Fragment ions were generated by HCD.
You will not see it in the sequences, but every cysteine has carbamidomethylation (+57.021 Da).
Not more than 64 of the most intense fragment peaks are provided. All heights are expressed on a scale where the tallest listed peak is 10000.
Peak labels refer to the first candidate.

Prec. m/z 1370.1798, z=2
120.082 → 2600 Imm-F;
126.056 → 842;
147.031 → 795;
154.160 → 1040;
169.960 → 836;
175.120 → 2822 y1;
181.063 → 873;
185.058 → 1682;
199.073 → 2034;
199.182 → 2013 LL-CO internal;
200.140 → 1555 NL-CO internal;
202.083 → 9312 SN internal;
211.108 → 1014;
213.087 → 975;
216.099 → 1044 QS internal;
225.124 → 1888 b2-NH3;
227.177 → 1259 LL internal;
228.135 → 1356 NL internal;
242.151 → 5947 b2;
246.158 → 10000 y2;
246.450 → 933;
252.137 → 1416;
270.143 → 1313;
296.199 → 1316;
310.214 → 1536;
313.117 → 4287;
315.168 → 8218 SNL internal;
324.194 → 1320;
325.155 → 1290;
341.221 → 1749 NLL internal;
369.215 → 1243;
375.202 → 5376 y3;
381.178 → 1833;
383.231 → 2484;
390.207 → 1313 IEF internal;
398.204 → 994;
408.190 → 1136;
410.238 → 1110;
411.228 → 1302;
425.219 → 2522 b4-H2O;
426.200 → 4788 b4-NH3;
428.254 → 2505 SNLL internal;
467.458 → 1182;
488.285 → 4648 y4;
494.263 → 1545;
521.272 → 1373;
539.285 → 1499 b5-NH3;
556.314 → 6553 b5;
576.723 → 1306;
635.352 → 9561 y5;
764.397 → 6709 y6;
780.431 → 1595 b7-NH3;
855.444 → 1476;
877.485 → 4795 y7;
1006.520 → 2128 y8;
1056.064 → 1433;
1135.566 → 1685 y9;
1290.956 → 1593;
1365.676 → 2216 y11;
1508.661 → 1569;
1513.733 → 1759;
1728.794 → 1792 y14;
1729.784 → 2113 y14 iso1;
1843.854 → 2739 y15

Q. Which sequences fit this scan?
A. LQSNLLQVDSEFTEEEIEFLEAR
Reliability: near certain
Could also be: nothing close

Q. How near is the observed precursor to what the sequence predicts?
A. theoretical_mz=1370.1716; error=+6.0 ppm.